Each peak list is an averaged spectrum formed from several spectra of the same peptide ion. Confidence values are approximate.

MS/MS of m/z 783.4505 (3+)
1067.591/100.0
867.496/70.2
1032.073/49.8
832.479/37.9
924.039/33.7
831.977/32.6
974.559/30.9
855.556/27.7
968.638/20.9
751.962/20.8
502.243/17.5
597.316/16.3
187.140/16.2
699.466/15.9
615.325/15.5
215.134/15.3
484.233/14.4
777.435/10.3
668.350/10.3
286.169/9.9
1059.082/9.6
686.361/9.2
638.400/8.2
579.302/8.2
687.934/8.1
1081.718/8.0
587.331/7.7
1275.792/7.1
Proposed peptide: TLADTLAC[Carbamidomethyl]GAVGHILGVGIVLGLK (99%)
Modifications: carbamidomethylation on C8 | Molecular formula: C105H182N28O30S | Calculated monoisotopic mass: 2347.3297 Da | Explained intensity: 99% | Residues whose order the peaks leave open: T1-L2, G9-A10, G12-H13, G16-V17, G18-K24
Assigned peaks: 187.140 = a2, 215.134 = b2, 286.169 = b3, 484.233 = b5-H2O, 502.243 = b5, 587.331 = a6, 597.316 = b6-H2O, 615.325 = b6, 638.400 = y13²⁺, 668.350 = b7-H2O, 686.361 = b7, 687.934 = y14²⁺, 699.466 = y7, 751.962 = y16²⁺, 777.435 = precursor-H2O³⁺, 831.977 = y17²⁺, 832.479 = y17²⁺+i, 855.556 = y9, 867.496 = y18²⁺, 924.039 = y19²⁺, 968.638 = y10, 974.559 = y20²⁺, 1032.073 = y21²⁺, 1059.082 = y22-NH3²⁺, 1067.591 = y22²⁺, 1081.718 = y11, 1275.792 = y13

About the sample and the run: The sample comes from Zea mays. Method used for fragmentation: CID.